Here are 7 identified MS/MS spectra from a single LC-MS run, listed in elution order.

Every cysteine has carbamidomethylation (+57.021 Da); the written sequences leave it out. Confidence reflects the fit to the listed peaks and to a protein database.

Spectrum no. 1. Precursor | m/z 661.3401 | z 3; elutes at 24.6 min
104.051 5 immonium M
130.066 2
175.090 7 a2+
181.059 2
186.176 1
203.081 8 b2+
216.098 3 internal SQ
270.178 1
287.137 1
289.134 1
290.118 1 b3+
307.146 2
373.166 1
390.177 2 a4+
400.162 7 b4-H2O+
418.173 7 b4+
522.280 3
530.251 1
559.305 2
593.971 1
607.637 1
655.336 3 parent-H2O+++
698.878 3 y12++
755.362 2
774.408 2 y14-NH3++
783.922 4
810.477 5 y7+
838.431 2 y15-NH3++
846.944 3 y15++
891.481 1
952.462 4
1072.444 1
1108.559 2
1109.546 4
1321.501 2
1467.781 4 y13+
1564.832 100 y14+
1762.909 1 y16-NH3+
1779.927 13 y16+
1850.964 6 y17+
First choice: MASQPAMNNARPPTVQIR
Probability: 0.90
Alternative assignments: none in contention
Theoretical neutral mass: 1980.9986 Da
Order taken from the database: M7-R11, P12-R18

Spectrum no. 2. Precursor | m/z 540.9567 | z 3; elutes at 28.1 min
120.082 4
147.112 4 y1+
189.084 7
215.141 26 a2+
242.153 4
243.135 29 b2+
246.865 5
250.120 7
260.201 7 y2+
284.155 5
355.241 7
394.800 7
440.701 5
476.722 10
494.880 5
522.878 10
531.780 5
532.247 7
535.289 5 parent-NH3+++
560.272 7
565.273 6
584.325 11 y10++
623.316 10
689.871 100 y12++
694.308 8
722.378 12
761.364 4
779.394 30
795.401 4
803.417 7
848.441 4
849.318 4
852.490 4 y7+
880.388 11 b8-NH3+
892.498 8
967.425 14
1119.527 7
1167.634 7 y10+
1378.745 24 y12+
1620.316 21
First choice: IEPNSDLQHVVEIK
Probability: 0.90
Alternative assignments: none in contention
Theoretical neutral mass: 1619.8519 Da
Order taken from the database: I1-E2, P3-N4, S5-L7, Q8-E12

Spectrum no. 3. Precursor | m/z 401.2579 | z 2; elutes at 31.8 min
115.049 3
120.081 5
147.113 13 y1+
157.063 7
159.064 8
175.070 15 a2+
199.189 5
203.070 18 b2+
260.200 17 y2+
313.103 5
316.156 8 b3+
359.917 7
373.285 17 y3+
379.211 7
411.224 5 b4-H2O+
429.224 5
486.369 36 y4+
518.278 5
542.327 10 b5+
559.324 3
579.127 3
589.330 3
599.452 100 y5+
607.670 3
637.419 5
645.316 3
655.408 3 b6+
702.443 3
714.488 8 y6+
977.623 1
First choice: SDLLILK
Probability: 0.99
Alternative assignments: none in contention
Theoretical neutral mass: 800.5008 Da
Order taken from the database: none

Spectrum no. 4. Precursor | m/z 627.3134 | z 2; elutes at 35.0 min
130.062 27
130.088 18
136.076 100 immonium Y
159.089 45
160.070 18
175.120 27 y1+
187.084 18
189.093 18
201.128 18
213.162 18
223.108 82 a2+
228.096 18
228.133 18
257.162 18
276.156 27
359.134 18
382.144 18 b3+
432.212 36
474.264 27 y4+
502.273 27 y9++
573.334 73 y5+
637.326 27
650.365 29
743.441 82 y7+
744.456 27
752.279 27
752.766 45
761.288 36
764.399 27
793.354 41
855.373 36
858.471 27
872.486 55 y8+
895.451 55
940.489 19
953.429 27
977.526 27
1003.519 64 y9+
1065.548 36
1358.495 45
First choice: SYMEAVVEGLR
Probability: 0.99
Alternative assignments: none in contention
Theoretical neutral mass: 1252.6122 Da
Order taken from the database: S1-Y2, A5-V6, E8-L10

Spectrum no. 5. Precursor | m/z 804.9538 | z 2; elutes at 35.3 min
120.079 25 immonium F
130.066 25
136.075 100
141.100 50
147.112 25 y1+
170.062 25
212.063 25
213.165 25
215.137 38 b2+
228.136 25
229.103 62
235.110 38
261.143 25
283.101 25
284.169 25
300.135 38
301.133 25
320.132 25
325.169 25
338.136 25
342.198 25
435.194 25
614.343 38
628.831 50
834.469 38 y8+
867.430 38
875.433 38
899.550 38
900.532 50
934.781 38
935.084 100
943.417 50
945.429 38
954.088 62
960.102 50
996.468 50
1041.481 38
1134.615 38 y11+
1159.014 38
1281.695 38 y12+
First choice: TLLFGDKPVTVFGSK
Probability: 0.90
Alternative assignments: none in contention
Theoretical neutral mass: 1607.8923 Da
Order taken from the database: T1-L2, G5-K7, P8-S14

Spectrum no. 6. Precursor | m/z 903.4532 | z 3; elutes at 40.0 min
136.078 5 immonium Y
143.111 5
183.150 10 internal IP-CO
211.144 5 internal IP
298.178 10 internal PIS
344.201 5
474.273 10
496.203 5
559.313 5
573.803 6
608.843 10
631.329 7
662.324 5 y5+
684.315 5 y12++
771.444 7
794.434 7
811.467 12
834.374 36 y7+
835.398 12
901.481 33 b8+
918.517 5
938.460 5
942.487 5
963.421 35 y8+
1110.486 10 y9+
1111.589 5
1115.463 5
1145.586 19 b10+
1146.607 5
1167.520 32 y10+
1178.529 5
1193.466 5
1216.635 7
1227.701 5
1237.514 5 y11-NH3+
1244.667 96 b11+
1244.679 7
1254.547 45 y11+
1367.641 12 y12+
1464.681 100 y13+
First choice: VGYNPEKIPFVPISGFEGDNMIER
Probability: 0.90
Alternative assignments: none in contention
Theoretical neutral mass: 2707.3316 Da
Order taken from the database: V1-I8, P9-F10, G18-D19, N20-R24

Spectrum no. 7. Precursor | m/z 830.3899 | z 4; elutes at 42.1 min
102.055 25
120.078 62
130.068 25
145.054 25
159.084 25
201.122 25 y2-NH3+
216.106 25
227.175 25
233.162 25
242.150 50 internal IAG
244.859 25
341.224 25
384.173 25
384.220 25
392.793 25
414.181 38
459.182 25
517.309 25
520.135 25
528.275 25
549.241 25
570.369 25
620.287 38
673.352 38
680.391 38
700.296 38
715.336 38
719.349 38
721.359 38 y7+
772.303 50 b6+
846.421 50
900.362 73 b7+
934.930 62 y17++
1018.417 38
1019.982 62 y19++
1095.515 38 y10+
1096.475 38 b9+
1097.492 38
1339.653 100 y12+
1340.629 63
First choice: FGPYFCQPVIAGLGDDNKPFICTMDSIGAK
Probability: 0.90
Alternative assignments: none in contention
Theoretical neutral mass: 3317.5559 Da
Order taken from the database: F1-C6, P8-V9, I10-A11, G12-L13, G14-K18, P19-F20, I21-T23, M24-K30

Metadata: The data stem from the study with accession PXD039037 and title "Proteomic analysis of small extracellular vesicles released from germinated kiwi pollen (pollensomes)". The sample derives from Actinidia chinensis. Extracellular vesicles (pollensomes) were isolated from the medium of kiwi pollen germinated in vitro and profiled by proteomics. The aim was to characterise the vesicle proteome and its markers such as ALIX homolog. Protein cleavage by trypsin. What were the spectra measured on? TripleTOF 6600.